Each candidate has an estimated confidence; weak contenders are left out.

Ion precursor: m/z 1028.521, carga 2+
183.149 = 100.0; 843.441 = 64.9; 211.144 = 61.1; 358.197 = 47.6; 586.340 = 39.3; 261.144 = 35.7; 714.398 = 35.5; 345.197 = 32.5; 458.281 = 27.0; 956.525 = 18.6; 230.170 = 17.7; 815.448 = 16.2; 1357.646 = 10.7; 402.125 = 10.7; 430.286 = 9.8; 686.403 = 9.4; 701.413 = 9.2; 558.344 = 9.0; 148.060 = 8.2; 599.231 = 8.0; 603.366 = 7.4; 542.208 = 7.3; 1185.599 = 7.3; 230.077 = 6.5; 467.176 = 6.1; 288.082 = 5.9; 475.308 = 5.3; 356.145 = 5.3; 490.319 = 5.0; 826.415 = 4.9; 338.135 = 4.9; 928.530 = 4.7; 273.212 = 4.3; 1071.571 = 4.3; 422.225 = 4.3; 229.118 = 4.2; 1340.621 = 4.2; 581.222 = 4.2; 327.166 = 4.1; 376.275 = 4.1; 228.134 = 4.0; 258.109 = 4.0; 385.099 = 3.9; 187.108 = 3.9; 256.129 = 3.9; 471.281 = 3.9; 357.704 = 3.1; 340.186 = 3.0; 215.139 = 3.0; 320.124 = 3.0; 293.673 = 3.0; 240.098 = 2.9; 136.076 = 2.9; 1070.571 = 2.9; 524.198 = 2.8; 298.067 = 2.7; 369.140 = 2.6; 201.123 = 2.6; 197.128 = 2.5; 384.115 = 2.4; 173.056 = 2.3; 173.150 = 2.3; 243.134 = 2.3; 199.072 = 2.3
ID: (+229.16)-DLQQEINDGDVEIPLE
How sure: 0.99
Intensity explained: 83%; Bond coverage: 13 of 15; Protein: 60S ribosomal protein L12-3 (KIW84_061943, A0A9D4W7A6); Position in protein: 151-166; Order not fixed by the main ion series: G9-D10, V11-E12
Annotated peaks: 148.060 is y1; 173.056 is int DG; 183.149 is int IP-CO; 201.123 is int VE-CO; 211.144 is int IP; 228.134 is int IN; 229.118 is int VE; 230.077 is int ND; 230.170 is cleaved tag; 240.098 is int QE-H2O; 243.134 is y2-H2O; 258.109 is int QE; 261.144 is y2; 288.082 is int DGD; 340.186 is y3-H2O; 345.197 is b1; 358.197 is y3; 402.125 is int NDGD; 430.286 is a2; 458.281 is b2; 471.281 is y4; 558.344 is a3; 586.340 is b3; 686.403 is a4; 714.398 is b4; 815.448 is a5; 826.415 is b5-NH3; 843.441 is b5; 928.530 is a6; 956.525 is b6; 1070.571 is b7; 1185.599 is b8; 1340.621 is b10-NH3; 1357.646 is b10

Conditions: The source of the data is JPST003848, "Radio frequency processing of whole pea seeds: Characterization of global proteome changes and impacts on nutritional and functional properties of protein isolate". The sample under study is from Lathyrus oleraceus subsp. oleraceus. The digesting enzyme was trypsin. Acquisition: HCD on Q Exactive.